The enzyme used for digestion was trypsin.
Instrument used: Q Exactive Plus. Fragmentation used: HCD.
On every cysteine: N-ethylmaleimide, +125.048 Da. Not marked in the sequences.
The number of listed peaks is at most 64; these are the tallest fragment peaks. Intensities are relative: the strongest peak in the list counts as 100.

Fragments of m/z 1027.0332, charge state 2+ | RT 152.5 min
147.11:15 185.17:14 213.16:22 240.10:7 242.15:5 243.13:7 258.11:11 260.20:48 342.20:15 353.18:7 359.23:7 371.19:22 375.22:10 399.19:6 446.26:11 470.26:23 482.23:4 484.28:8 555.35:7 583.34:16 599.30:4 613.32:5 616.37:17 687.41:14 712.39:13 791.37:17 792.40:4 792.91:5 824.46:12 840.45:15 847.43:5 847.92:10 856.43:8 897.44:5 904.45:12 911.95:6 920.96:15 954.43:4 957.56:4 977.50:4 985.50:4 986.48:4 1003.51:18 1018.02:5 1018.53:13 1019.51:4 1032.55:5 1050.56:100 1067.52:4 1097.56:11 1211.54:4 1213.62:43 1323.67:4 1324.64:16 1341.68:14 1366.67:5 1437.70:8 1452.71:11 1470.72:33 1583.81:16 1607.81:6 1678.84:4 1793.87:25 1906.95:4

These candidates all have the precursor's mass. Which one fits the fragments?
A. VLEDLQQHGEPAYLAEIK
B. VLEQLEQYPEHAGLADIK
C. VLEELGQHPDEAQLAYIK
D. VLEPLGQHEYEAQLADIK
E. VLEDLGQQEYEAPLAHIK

Select B (VLEQLEQYPEHAGLADIK). Matched b and y ions per candidate: 10 for A, 30 for B, 12 for C, 18 for D and 10 for E.

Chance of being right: 99%
Labelled peaks: 147.11 y1 | 260.20 y2 | 375.22 y3 | 446.26 y4 | 616.37 y6 | 687.41 y7 | 824.46 y8 | 1050.56 y10 | 1213.62 y11 | 1341.68 y12 | 1470.72 y13 | 1583.81 y14 | 792.40 y14^2+ | 856.43 y15^2+ | 920.96 y16^2+ | 977.50 y17^2+ | 213.16 b2 | 342.20 b3 | 470.26 b4 | 583.34 b5 | 712.39 b6 | 840.45 b7 | 1003.51 b8 | 1366.67 b11 | 1437.70 b12 | 1607.81 b14 | 1678.84 b15 | 1793.87 b16 | 897.44 b16^2+ | 1906.95 b17 | 1032.55 y10-H2O | 1323.67 y12-H2O | 1324.64 y12-NH3 | 1452.71 y13-H2O | 847.43 y15-H2O^2+ | 847.92 y15-NH3^2+ | 911.95 y16-H2O^2+ | 985.50 b8-H2O | 986.48 b8-NH3 | 185.17 a2 | 555.35 a5 | 1018.02 precursor-H2O^2+ | 1018.53 precursor-NH3^2+ | 240.10 internal EQ-H2O | 242.15 internal QL | 243.13 internal LE | 258.11 internal EQ | 353.18 internal LEQ-H2O | 371.19 internal LEQ | 484.28 internal LEQL | 792.91 y14^2+ 13C